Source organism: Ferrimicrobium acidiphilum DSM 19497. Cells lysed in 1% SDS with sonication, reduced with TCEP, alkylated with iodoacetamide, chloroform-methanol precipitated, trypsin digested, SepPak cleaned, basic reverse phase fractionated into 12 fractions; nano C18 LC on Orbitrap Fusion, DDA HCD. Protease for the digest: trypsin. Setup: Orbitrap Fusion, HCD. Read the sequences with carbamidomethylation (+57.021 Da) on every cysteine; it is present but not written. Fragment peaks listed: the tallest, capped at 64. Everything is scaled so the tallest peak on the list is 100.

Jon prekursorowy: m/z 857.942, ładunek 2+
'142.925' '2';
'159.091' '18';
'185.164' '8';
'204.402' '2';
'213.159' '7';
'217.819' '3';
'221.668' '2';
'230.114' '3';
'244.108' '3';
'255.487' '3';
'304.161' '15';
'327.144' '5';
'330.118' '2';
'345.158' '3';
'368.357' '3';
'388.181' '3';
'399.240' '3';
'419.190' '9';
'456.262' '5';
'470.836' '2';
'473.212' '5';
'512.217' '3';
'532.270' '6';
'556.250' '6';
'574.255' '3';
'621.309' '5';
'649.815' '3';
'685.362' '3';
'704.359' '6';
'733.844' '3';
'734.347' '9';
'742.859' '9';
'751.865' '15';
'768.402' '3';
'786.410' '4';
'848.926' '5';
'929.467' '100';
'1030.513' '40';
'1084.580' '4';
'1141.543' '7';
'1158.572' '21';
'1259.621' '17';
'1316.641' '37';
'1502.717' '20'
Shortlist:
1. IVWGTQTPQTAIDER, 0.99
Modified residues: none | Formula: C75H119N21O25 | Explained intensity: 89% | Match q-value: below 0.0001 | Protein: NAD dependent epimerase/dehydratase family protein (FEAC_10160, A0A0D8FYD1) | Position in protein: 191-205 | Protein's organism: Ferrimicrobium acidiphilum
Annotation: y8 at 929.467, y9 at 1030.513, y12 at 1316.641, y10 at 1158.572, y13 at 1502.717, imm. W at 159.091, y11 at 1259.621, y2 at 304.161, y13(2+) at 751.865, y13-H2O(2+) at 742.859, y3 at 419.190, a2 at 185.164, b2 at 213.159, y10-NH3 at 1141.543, y6 at 704.359, y4 at 532.270, y11-H2O(2+) at 621.309, p-H2O(2+) at 848.926, internal WGTQ at 473.212, b4 at 456.262, internal WGT-H2O at 327.144, b7 at 786.410, b6 at 685.362, internal WGT at 345.158, internal GTQT at 388.181, internal TQ at 230.114, internal WG at 244.108, b7-H2O at 768.402, y12-H2O(2+) at 649.815, b3 at 399.240